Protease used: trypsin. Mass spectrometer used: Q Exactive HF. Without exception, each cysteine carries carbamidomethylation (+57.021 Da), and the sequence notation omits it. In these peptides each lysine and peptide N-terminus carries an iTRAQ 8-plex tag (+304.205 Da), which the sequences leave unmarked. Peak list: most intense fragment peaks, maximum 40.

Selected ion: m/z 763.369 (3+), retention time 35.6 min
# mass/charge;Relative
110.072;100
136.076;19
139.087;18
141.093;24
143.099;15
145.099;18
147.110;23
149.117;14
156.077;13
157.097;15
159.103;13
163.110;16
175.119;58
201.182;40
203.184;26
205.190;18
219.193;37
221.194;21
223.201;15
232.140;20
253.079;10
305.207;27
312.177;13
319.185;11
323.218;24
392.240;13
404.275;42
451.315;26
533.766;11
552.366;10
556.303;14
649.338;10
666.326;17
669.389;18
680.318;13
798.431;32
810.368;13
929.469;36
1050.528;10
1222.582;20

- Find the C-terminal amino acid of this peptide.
  The residue is arginine (R).

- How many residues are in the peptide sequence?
  Peptide length = 18 residues.

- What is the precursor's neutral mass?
  The m/z less the proton mass (1.00728), all multiplied by 3, is 2287.085 Da.

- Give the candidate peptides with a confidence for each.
  SQGGTSLDDGHMELMLHR, probability 99%

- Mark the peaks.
  imm H (110.072) | y1+ (175.119) | y2+ (312.177) | b1+ (392.240) | y8++ (533.766) | y4+ (556.303) | y5+ (669.389) | b11++ (680.318) | y6+ (798.431) | b13++ (810.368) | y7+ (929.469) | b8+ (1050.528) | b10+ (1222.582)

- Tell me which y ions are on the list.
  y1, y2, y4, y5, y6, y7 and y8.

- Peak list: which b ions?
  b1, b8, b10, b11 and b13.

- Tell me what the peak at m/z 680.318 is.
  Peak at m/z 680.318, assigned b11++: the first 11 residues (SQGGTSLDDGH), charge 2+.

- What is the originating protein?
  Alpha-mannosidase (C7M84_021358, A0A3R7QZR3), residues 822 to 839.